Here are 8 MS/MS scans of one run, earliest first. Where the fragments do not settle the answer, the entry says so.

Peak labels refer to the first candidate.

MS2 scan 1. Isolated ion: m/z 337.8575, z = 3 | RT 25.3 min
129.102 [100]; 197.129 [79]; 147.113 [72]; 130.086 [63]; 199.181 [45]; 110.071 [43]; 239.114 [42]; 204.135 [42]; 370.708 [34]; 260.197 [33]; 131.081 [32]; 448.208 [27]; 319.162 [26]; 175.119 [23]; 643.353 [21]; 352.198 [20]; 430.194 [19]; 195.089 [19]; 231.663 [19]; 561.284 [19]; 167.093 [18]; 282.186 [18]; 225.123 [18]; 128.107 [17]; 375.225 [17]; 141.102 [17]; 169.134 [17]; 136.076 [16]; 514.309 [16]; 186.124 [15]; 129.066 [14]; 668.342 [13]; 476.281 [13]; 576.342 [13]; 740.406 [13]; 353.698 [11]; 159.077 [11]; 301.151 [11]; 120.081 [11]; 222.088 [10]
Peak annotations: y1 +K = 147.113, y4 +NRP = 514.309, y5 +E = 643.353, y6 +P = 740.406, y6 2+ = 370.708, b2 +SA = 159.077, y1-H2O = 129.102, y1-NH3 = 130.086, a2 = 131.081
Best match: SALPENRPK
Confidence: strong
Other possibilities: -
Mods: none | From protein: Elongation factor-like 1 (A0A8R2C7Q5) | Order not fixed by the main ion series: S1-A2, N6-P8

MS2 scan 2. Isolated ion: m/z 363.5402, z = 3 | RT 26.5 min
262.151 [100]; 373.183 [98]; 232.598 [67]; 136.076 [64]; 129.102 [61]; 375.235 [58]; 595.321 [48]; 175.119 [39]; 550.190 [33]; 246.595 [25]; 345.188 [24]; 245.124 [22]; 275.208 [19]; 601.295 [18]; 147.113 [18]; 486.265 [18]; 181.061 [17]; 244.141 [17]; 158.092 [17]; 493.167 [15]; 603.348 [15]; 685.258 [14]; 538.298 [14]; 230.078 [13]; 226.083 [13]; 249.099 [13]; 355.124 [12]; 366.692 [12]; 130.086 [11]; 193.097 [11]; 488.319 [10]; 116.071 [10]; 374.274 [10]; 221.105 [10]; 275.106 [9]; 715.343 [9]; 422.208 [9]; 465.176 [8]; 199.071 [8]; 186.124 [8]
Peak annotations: y1 +K = 147.113, y2 +K = 275.208, y3 +V = 374.274, y4 +N = 488.319, b6 = 601.295, b7 +N = 715.343, y1-H2O = 129.102, y1-NH3 = 130.086, y9-H2O 2+ = 486.265
Best match: VKSDGNNVKK
Confidence: moderate
Other possibilities: -

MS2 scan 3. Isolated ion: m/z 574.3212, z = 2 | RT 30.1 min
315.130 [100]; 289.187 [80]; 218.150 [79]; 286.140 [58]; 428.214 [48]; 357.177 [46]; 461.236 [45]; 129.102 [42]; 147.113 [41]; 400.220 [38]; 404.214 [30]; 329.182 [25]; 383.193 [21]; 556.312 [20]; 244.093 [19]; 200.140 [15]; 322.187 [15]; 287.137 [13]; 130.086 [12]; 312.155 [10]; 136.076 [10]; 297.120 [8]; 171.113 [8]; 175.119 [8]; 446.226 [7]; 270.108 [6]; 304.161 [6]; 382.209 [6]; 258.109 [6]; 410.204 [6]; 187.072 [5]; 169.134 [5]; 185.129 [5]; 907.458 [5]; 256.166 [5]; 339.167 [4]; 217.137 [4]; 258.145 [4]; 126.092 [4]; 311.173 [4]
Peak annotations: no ion series assigned
Best match: unidentified

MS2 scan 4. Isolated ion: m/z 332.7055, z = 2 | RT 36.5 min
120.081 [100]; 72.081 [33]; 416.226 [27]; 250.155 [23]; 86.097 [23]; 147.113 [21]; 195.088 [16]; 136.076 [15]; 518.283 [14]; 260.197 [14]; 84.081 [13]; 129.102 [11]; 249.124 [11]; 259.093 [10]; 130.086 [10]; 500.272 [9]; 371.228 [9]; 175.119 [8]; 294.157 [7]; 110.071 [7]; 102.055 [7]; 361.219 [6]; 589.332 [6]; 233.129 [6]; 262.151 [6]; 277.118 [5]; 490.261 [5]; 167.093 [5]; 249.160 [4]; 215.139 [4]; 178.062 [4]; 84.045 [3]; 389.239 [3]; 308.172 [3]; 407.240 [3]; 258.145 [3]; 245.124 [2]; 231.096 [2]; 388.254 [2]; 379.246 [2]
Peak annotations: no ion series assigned
Best match: none found
Part of the spectrum fits: VGHIVEVSR/3 at m/z 332.53, with y1 = 175.119, y2 = 262.151, b3 = 294.157, y3 = 361.219, b4 = 407.240, y4 = 490.261, y5 = 589.332

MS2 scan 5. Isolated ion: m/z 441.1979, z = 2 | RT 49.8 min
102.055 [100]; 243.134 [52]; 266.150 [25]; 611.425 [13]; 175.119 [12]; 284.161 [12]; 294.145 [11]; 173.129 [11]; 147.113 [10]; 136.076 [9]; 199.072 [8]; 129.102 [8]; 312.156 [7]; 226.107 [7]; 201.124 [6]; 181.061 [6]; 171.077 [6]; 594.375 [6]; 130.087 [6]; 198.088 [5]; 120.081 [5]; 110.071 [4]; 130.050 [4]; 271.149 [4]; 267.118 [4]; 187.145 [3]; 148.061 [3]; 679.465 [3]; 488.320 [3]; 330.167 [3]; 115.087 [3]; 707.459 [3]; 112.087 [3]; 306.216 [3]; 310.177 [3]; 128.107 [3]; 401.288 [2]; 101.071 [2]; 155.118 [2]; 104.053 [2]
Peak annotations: no ion series assigned
Best match: unknown

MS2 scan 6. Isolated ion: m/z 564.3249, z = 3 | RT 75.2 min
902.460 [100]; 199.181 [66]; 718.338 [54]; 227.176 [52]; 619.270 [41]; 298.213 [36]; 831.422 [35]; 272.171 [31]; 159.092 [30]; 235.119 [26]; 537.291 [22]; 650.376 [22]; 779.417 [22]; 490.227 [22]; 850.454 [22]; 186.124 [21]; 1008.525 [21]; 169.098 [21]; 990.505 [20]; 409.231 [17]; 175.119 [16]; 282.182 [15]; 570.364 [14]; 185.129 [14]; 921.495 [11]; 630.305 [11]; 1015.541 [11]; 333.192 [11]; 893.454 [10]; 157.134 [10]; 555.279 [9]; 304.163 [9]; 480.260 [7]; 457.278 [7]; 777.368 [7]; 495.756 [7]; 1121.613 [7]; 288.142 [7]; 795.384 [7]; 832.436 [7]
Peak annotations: no ion series assigned
Best match: no reliable match
Part of the spectrum fits: LLALVEGEER/2 at m/z 564.81, with y1 = 175.119, b2 = 227.176, b3 = 298.213, y2 = 304.163, y4 = 490.227, y5 = 619.270, y6 = 718.338, y7 = 831.422, y8 = 902.460, y9 = 1015.541

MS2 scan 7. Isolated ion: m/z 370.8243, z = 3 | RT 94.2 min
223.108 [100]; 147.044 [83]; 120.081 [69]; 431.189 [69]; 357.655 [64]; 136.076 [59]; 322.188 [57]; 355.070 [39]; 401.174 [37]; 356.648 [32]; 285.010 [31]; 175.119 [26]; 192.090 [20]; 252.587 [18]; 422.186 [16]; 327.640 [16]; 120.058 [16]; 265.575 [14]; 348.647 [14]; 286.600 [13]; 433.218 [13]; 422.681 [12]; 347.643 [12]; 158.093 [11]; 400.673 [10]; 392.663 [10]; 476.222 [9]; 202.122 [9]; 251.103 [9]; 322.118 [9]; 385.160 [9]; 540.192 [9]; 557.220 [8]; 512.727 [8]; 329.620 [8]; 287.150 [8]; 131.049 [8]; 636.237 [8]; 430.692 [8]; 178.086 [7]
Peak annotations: no ion series assigned
Best match: no confident match

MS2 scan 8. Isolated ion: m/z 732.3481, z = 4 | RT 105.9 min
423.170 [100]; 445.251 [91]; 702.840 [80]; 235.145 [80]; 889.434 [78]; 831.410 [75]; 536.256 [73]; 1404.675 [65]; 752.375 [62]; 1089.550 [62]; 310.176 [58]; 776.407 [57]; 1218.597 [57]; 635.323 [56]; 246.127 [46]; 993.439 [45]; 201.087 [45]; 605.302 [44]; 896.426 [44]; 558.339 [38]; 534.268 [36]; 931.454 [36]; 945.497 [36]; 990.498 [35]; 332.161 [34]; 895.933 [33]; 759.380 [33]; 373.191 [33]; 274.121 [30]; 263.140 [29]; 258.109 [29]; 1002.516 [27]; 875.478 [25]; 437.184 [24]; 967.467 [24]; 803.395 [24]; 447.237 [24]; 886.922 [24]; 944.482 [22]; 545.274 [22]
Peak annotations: no ion series assigned
Best match: none found

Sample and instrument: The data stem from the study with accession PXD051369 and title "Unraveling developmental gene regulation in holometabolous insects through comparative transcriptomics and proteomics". Source organism: Bombyx mori. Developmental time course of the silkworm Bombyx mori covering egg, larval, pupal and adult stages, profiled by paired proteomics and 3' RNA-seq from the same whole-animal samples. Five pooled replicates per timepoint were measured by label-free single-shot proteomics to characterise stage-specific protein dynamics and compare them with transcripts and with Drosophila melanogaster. For digestion, trypsin was used. Instrument used: Orbitrap Exploris 480. Fragmentation used: HCD.